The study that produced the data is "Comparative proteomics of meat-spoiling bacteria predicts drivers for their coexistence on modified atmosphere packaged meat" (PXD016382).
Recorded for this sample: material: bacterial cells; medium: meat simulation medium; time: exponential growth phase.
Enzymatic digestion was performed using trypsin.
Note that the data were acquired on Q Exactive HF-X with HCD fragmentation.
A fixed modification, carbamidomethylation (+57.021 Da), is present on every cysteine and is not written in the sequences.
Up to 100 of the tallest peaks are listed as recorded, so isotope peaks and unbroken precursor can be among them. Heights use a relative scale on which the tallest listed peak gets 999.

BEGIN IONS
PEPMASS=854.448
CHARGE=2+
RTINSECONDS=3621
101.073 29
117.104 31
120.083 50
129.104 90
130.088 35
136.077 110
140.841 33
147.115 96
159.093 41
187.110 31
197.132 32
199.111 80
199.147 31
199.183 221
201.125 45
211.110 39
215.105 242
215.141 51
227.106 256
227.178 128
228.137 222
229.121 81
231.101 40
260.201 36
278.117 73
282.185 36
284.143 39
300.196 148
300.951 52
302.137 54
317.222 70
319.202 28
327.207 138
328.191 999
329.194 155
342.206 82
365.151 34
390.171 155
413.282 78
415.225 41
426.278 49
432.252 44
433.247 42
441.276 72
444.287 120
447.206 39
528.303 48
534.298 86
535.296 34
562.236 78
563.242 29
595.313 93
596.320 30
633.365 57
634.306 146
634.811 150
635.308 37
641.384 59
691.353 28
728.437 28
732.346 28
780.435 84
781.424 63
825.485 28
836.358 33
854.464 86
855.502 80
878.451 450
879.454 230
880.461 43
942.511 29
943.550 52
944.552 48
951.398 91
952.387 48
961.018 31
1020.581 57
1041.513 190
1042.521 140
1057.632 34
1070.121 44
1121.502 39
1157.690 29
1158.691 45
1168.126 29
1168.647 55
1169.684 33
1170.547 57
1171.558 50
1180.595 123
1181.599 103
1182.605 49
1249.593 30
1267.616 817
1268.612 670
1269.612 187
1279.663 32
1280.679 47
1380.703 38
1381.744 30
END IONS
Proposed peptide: VDILPEYPWYDGLK (99%)
PTMs: none | Monoisotopic mass: 1706.8556 Da | Intensity explained: 65% | Source protein: Glucosamine-6-phosphate deaminase (RAK27_16005, A0AAW9K614) | Residues: 148-161 | Protein's organism: Carnobacterium maltaromaticum | Measured neutral mass: 1706.881 Da | Residues the ladder does not order: V1-D2, P5-E6, P8-W9
Ion assignments: {"147.115": "y1", "260.201": "y2", "317.222": "y3", "432.252": "y4", "595.313": "y5", "878.451": "y7", "1041.513": "y8", "1267.616": "y10", "634.306": "y10++", "1380.703": "y11", "215.105": "b2", "328.191": "b3", "441.276": "b4", "129.104": "y1-H2O", "130.088": "y1-NH3", "415.225": "y4-NH3", "1249.593": "y10-H2O", "187.110": "a2", "300.196": "a3", "413.282": "a4", "199.111": "PE-CO internal", "201.125": "DI-CO internal", "227.106": "PE internal", "229.121": "DI internal", "284.143": "PW internal", "342.206": "DIL internal", "390.171": "PEY internal", "447.206": "YPW internal", "562.236": "PWYD internal", "732.346": "PWYDGL internal", "136.077": "Imm-Y", "159.093": "Imm-W", "329.194": "b3 iso1", "563.242": "PWYD internal iso1", "596.320": "y5 iso1", "634.811": "y10++ iso1", "635.308": "y10++ iso2", "879.454": "y7 iso1", "880.461": "y7 iso2", "1042.521": "y8 iso1", "1268.612": "y10 iso1", "1269.612": "y10 iso2"}
Another precursor seems to contribute: LLTEALGDKVQLVGDDLFVTNTAK [z=3] - b2 227.178, y3 319.202, y4 433.247, y5 534.298, y6 633.365, y7 780.435, y11 1180.595, y12 1279.663